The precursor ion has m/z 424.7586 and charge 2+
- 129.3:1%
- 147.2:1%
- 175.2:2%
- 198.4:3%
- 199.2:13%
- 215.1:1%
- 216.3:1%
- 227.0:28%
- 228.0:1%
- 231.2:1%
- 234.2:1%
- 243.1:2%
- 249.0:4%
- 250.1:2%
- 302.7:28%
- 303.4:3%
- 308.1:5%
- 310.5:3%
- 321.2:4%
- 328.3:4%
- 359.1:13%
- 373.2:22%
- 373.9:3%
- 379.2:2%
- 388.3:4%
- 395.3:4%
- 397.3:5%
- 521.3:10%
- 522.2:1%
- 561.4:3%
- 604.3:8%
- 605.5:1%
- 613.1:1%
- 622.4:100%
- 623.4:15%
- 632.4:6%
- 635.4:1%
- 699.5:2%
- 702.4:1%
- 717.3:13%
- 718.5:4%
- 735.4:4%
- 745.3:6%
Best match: ILTLSSSK - very high, 99%
Modifications: none
Molecular formula: C37H69N9O13
Calculated monoisotopic mass: 847.5015 Da
Precursor error: +1.4 ppm
Matched intensity: 60%
Measured neutral mass: 847.503 Da
Residues whose order the peaks leave open: L4-S5
Assignments: a2 = 199.2, y6-H2O^2 = 302.7, y3 = 321.2, b3 = 328.3, y5 = 521.3, y5 13C = 522.2, y6-H2O = 604.3, y6-H2O 13C = 605.5, y6 = 622.4, y6 13C = 623.4, b7 = 702.4, y7-H2O = 717.3, y7 = 735.4

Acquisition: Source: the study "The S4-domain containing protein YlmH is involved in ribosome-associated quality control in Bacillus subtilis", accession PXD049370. The sample derives from Bacillus subtilis subsp. subtilis str. 168. Sample details: strain: 168; material: cells; medium: LB; extract: anti-FLAG affinity pull-down, in-gel tryptic digest. Proteins were subjected to digestion with trypsin. Note that the instrument was Q Exactive Plus. Fragment m/z values are accurate only to about 0.5.